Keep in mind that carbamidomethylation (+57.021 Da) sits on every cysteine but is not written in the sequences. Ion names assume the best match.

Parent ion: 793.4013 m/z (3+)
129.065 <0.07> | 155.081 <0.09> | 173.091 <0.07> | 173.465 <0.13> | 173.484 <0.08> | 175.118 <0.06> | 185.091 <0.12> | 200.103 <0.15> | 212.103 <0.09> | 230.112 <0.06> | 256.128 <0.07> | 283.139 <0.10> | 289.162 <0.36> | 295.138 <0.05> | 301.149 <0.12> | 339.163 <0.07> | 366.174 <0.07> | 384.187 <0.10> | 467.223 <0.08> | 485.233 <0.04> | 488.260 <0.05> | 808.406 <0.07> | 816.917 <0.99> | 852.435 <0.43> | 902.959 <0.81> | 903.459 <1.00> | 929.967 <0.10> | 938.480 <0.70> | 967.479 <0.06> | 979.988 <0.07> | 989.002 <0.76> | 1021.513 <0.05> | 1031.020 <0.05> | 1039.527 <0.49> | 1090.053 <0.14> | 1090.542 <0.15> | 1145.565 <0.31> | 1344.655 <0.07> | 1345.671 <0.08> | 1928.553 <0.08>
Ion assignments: [(129.07, "b2"), (155.08, "internal AT-H2O"), (173.09, "internal AT"), (175.12, "y1"), (200.10, "b3"), (212.10, "internal GAT-H2O"), (230.11, "internal GAT"), (283.14, "b4-H2O"), (289.16, "y2"), (301.15, "b4"), (384.19, "b5-H2O"), (485.23, "b6-H2O"), (488.26, "internal PAYR"), (808.41, "y13-NH3++"), (816.92, "y13++"), (852.44, "y14++"), (902.96, "y15++"), (903.46, "y15++ iso1"), (929.97, "y16-NH3++"), (938.48, "y16++"), (979.99, "y17-H2O++"), (989.00, "y17++"), (1031.02, "y18-NH3++"), (1039.53, "y18++"), (1090.05, "y19++"), (1145.57, "y9")]
Hits: {"AGATTTATAPAYRPPAAYK[GG]DNR": "very strong"}
Mods: a diglycine remnant of ubiquitin on K19; Backbone bonds with an ion: 11 of 21; Protein's organism: Mus musculus; Stretches of unproven order: A1-G2, P10-R13, P14-D20

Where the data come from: organism=Mus musculus. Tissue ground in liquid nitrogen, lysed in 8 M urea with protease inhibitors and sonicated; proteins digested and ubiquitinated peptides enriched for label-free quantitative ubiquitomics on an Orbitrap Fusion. The sample: material: liver tissue; health: hepatocellular carcinoma. Proteins were subjected to digestion with trypsin. Instrument: Orbitrap Fusion (fragmentation by HCD).